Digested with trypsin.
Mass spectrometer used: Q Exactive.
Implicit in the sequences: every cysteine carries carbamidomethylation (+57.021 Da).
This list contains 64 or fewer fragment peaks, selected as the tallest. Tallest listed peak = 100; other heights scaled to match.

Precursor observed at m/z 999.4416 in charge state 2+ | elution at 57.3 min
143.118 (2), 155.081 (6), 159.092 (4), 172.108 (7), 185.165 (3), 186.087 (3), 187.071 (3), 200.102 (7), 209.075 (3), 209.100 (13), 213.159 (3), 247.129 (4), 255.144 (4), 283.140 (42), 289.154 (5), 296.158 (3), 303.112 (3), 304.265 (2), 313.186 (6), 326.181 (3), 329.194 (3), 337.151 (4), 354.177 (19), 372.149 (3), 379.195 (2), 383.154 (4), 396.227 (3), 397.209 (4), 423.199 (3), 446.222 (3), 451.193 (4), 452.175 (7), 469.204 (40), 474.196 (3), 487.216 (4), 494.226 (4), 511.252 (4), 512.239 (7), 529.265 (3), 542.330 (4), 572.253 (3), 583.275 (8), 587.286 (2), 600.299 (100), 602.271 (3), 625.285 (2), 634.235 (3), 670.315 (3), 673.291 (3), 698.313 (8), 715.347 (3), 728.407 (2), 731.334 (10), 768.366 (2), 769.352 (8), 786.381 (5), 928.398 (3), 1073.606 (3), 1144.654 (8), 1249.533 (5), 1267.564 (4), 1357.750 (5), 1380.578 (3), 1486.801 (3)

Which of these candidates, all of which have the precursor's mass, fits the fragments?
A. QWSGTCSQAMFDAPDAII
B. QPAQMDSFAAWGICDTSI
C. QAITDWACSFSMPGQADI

Best fit: C

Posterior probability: 0.99
Peak identities:
155.08	int. PG
159.09	immonium W
172.11	a2+
186.09	int. GQ
187.07	int. AD
200.10	b2+
247.13	y2+
283.14	int. PGQ
296.16	b3-NH3+
313.19	b3+
354.18	int. PGQA
372.15	int. GQAD
396.23	b4-H2O+
397.21	b4-NH3+
446.22	y4+
469.20	int. PGQAD
474.20	int. TDWA
511.25	b5-H2O+
512.24	b5-NH3+
529.27	b5+
583.28	y6-NH3+
600.30	y6+
698.31	b6-NH3+
715.35	b6+
731.33	y7+
768.37	b7-H2O+
769.35	b7-NH3+
786.38	b7+
928.40	b8-H2O+
1249.53	b11-H2O+
1267.56	b11+
1380.58	b12-H2O+